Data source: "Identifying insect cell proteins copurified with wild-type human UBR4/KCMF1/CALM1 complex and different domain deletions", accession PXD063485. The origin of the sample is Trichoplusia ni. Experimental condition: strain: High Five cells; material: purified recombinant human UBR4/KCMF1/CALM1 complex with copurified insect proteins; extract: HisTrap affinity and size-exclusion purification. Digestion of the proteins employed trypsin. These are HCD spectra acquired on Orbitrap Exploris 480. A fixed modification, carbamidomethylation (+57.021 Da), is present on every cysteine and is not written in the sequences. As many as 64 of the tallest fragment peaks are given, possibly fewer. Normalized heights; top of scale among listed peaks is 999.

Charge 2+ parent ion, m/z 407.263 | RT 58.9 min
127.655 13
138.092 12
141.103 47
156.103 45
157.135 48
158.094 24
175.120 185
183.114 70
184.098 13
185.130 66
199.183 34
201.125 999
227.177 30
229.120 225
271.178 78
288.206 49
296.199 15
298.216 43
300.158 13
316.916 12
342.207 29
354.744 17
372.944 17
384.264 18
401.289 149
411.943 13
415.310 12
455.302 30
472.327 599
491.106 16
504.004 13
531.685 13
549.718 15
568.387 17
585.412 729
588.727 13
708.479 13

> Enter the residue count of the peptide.
Peptide length = 7 residues.

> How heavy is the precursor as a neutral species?
Result 812.511 Da; calc: (m/z − 1.00728) × 2.

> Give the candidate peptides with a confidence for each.
- DLLALLR, probability 0.95

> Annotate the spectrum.
LA-CO internal = 157.135, y(1)-NH3 = 158.094, y(1) = 175.120, LA internal = 185.130, LL-CO internal = 199.183, a(2) = 201.125, LL internal = 227.177, b(2) = 229.120, y(2)-NH3 = 271.178, y(2) = 288.206, LLA internal = 298.216, b(3) = 342.207, y(3)-NH3 = 384.264, y(3) = 401.289, y(4)-NH3 = 455.302, y(4) = 472.327, y(5)-NH3 = 568.387, y(5) = 585.412

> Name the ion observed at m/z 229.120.
The peak at m/z 229.120 belongs to b(2), i.e. the first 2 residues (DL), charge 1+.